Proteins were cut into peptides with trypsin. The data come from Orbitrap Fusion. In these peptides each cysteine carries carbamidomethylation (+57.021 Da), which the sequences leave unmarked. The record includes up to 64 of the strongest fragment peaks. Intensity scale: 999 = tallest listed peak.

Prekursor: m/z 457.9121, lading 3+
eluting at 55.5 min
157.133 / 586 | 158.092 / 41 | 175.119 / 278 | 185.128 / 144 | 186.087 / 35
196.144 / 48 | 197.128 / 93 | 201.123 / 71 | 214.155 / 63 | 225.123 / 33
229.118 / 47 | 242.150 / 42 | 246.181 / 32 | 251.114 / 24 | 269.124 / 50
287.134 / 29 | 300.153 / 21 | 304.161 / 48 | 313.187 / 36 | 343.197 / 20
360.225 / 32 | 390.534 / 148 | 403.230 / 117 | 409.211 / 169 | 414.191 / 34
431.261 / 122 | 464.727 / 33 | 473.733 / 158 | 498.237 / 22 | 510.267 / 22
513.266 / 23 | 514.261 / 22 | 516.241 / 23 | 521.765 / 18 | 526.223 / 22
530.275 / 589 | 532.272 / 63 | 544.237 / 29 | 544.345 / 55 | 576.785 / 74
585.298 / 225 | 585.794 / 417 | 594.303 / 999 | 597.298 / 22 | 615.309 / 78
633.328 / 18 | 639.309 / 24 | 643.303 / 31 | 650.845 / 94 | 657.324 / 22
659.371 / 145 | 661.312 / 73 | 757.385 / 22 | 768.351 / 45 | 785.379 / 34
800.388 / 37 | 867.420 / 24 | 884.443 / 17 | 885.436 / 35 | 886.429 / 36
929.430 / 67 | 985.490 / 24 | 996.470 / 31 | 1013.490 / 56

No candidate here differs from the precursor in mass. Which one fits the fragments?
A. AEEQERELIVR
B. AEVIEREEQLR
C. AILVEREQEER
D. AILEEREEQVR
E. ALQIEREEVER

Best fit: E
Matched b and y ion counts: 2 for A, 3 for B, 5 for C, 4 for D and 12 for E.

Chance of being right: 99%
Ions assigned:
157.133 a(2)
158.092 y(1)-NH3
175.119 y(1)
185.128 b(2)
201.123 EV-CO internal
214.155 LQ-CO internal
229.118 EV internal
242.150 LQ internal
287.134 y(2)-NH3
304.161 y(2)
313.187 b(3)
403.230 y(3)
409.211 y(6)++
464.727 y(7)-H2O++
473.733 y(7)++
514.261 y(4)-H2O
521.765 y(8)-NH3++
530.275 y(8)++
532.272 y(4)
544.237 EREE internal
585.298 y(9)-H2O++
585.794 y(9)-NH3++
594.303 y(9)++
643.303 y(5)-H2O
650.845 y(10)++
661.312 y(5)
800.388 y(6)-NH3
929.430 y(7)-NH3
Likely co-fragmented peptide: VKADGSGVDLANVK [z=3] - y(2) 246.181, y(3) 360.225, y(4) 431.261, y(5) 544.345, b(7) 615.309, y(6) 659.371